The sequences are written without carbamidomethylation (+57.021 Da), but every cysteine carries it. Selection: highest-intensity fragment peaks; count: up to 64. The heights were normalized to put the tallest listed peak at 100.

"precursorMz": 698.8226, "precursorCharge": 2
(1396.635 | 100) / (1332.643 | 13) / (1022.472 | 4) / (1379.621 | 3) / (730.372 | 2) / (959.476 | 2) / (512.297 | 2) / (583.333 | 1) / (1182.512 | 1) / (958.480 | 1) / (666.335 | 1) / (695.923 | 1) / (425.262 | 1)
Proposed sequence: K[hydroxyisobutyryl]CYEM[Oxidation]ASHLR - 0.40
Observed mass: 1395.631 Da
Matched peaks: 425.262 [y3], 512.297 [y4], 583.333 [y5], 730.372 [y6], 958.480 [y8-CH4SO], 1022.472 [y8], 1182.512 [y9], 1396.635 [parent]

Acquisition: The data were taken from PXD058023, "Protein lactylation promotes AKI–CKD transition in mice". Source organism: Mus musculus. Recorded for this sample: material: kidney. Digestion protease: trypsin. MS/MS acquired on timsTOF Pro. These are deconvoluted peaks, so an ion of higher charge, the precursor included, can appear at its 1+ m/z.